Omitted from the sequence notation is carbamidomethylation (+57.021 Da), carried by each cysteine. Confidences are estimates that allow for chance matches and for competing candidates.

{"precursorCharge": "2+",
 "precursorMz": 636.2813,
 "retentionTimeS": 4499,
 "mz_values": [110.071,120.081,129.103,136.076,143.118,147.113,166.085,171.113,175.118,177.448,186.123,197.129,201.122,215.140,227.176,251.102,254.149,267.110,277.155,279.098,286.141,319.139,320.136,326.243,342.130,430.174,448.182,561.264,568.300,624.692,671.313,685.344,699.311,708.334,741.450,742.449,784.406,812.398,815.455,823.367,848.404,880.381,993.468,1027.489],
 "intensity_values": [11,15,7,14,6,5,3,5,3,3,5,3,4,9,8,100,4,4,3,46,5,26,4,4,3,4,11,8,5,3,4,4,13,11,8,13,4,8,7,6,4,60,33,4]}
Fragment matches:
m/z 110.071: immonium H
m/z 120.081: immonium F
m/z 136.076: immonium Y
m/z 143.118: internal LG-CO
m/z 171.113: internal LG
m/z 251.102: a(2)
m/z 267.110: internal EH
m/z 277.155: internal YL
m/z 279.098: b(2)
m/z 286.141: internal LGD
m/z 319.139: y(2)
m/z 430.174: y(3)-H2O
m/z 448.182: y(3)
m/z 561.264: y(4)
m/z 708.334: y(5)
m/z 823.367: y(6)
m/z 880.381: y(7)
m/z 993.468: y(8)
Top candidate: DYLGDFIEHY
Estimated confidence: very strong
Modified residues: none; Theoretical neutral mass: 1270.5506 Da; Cleavages seen: 7 of 9; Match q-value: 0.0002; Species: Homo sapiens; Neutral mass: 1270.548 Da; Termini: one end was not made by the enzyme; Residues the ladder does not order: D1-Y2, H9-Y10

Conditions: The sample was sourced from Homo sapiens. Sample conditions: material: colon biopsy tissue; clinical group: severe ulcerative colitis; treatment: none (no infliximab history). Enzyme used for proteolysis: trypsin. Recorded with HCD fragmentation (instrument: Orbitrap Exploris 480).